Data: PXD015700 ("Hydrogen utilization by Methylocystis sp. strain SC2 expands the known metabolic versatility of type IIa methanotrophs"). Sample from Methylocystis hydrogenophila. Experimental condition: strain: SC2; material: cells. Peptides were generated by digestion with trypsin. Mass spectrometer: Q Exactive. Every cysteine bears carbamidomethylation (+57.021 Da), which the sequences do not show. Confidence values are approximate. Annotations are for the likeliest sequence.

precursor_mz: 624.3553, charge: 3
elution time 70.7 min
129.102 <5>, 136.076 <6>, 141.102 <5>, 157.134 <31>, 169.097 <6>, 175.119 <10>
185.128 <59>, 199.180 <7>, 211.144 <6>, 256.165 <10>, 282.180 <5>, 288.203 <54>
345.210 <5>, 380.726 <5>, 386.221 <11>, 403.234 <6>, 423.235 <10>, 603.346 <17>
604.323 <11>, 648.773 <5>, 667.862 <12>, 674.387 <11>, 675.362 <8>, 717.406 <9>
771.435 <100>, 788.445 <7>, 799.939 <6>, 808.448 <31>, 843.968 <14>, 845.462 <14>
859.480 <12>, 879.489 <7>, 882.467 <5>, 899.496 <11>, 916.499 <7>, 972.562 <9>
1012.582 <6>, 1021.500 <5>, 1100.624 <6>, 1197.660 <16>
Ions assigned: y1 +R (175.12), y2 +L (288.20), y3 +D (403.23), y5 +SL (603.35), y7 +PA (771.44), y7^2+ (386.22), y8 +Q (899.50), y9 +I (1012.58), y12^2+ +HGQ (667.86), y15^2+ +PLA (808.45), y16^2+ +A (843.97), y17^2+ +A (879.49), b2 +LA (185.13), b3 +A (256.17), b9 (859.48), b10 +I (972.56), b11 +Q (1100.62), y8-NH3 (882.47), y15-NH3^2+ (799.94), a2 (157.13), AP-CO internal (141.10), AP internal (169.10), PL internal (211.14), APL internal (282.18), PLAHGQ internal (604.32)
Sequence: LAAPLAHGQIQPASLDLR
Conf.: firm, 99%
Modified residues: none | Formula: C83H139N25O24 | Calculated mass: 1870.0425 Da | Intensity explained: 79% | Backbone bonds with an ion: 11 of 17 | Protein match: 2'-deoxycytidine 5'-triphosphate deaminase (F7D13_01490, A0ABX6EDP8) | Location: 40-57 | Stretches of unproven order: P4-A6, H7-Q9, P12-A13, S14-L15